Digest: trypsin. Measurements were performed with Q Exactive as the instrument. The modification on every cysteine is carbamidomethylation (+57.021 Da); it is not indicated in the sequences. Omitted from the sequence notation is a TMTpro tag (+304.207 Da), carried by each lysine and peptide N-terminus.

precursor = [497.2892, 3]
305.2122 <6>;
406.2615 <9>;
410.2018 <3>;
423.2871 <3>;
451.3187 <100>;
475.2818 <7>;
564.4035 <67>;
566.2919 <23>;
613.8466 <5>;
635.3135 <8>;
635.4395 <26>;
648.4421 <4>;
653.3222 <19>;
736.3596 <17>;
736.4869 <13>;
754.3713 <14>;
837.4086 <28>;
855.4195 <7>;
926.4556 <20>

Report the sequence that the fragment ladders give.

The precursor, m/z 497.2892 with charge state 3+, has neutral mass 1488.846 Da.

y-ion series, C-terminus onward, starting at 19.018 (water plus a proton):
y1 451.3187: +432.3009 = K(+304.21)
y2 564.4035: +113.0848 = L/I
y3 635.4395: +71.0360 = A
y4 736.4869: +101.0474 = T
The whole peptide (MH+) lies 753.37 above the last y ion, matching unidentified residues

b ions, from the N-terminus, starting at a proton (1.007):
b1 406.2615: +405.2542 = T with the terminal +304.21
b2 566.2919: +160.0304 = C(+57.02)
b3 653.3222: +87.0303 = S
b4 754.3713: +101.0491 = T
b5 855.4195: +101.0482 = T
b6 926.4556: +71.0361 = A
From the final b ion to the whole peptide (MH+ minus water): 545.39 = maybe K(+304.21) + L/I; order not shown

For the matched peptide, TCSTTALK, the calculated mass is 1488.847 Da. Caveat: nothing in these steps tells L from I.

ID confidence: firm
Assigned peaks:
ion	m/z
cleaved tag	305.2122
b1	406.2615
y1	451.3187
y2	564.4035
b2	566.2919
b3-H2O	635.3135
y3	635.4395
b3	653.3222
b4-H2O	736.3596
y4	736.4869
b4	754.3713
b5-H2O	837.4086
b5	855.4195
b6	926.4556